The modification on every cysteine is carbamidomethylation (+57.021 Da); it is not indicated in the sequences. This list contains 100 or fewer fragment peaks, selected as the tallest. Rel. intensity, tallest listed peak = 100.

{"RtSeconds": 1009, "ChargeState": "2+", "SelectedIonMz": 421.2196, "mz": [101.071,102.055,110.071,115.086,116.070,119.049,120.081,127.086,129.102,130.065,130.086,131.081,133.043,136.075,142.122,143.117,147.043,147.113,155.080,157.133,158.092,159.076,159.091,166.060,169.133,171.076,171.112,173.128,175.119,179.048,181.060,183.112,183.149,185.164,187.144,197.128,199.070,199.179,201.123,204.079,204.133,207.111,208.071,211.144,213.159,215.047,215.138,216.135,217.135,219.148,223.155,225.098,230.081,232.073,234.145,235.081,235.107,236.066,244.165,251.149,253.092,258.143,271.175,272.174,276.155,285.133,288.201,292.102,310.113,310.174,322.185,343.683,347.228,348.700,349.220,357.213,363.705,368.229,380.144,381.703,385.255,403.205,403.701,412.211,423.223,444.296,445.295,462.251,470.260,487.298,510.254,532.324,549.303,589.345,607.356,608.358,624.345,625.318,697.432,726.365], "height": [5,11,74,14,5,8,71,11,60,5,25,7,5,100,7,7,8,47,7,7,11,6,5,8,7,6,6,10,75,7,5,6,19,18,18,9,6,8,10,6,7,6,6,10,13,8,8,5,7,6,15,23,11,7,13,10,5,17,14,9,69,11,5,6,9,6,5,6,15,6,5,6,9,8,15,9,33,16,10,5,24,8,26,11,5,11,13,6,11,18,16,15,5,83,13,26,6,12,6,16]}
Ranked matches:
1. DHGFPLR, probability 0.50
2. DHGFPIR, probability 0.50
Mass alone cannot separate the I and L versions.
Peaks accounted for (first sequence):
  110.071 Imm-H
  120.081 Imm-F
  158.092 y1-NH3
  175.119 y1
  225.098 a2
  235.081 b2-H2O
  253.092 b2
  271.175 y2-NH3
  288.201 y2
  292.102 b3-H2O
  310.113 b3
  363.705 y6(2+)
  368.229 y3-NH3
  385.255 y3
  412.211 parent-H2O(2+)
  532.324 y4
  589.345 y5

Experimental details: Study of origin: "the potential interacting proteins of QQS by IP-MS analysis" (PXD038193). The sample is from Arabidopsis thaliana. Sample details: material: anthers; time: flower stage 12-15; genotype: QQS overexpression (35S:QQS-Flag); extract: anti-FLAG immunoprecipitation. Digestion enzyme: trypsin. Acquired on LTQ with HCD.